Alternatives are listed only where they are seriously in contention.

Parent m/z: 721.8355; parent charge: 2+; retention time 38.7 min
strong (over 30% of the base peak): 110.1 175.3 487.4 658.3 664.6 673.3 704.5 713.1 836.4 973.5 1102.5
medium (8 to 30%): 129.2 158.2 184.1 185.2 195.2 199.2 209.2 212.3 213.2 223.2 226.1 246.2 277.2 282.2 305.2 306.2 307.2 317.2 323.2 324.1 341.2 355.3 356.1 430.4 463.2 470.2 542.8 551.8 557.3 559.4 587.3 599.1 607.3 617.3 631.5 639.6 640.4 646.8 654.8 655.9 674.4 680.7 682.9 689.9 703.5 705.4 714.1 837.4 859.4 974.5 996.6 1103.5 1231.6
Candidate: NPQEHYDELAAR
Confidence: confident, 99%
Mods: none; Monoisotopic mass: 1441.6586 Da; Precursor error: -1.5 ppm; Bond coverage: 10 of 11; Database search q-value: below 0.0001; Residues the ladder does not order: Q3-E4
Explained peaks:
664.6	y11++
713.1	p-H2O++
175.3	y1
110.1	imm. H
837.4	y7
974.5	y8
674.4	y6
430.4	y4
212.3	b2
559.4	y5
317.2	y3
323.2	b3-NH3
195.2	b2-NH3
246.2	y2
1231.6	y10
158.2	y1-NH3
184.1	a2

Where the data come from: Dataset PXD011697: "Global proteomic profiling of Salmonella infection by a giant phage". Experimental condition: organism: Salmonella enterica serovar Typhimurium; material: cells; medium: M9CA medium with glucose. Enzyme: trypsin. The mass spectrometer used for acquisition was Orbitrap Fusion Lumos. Expect fragment mass errors of up to 0.5 m/z.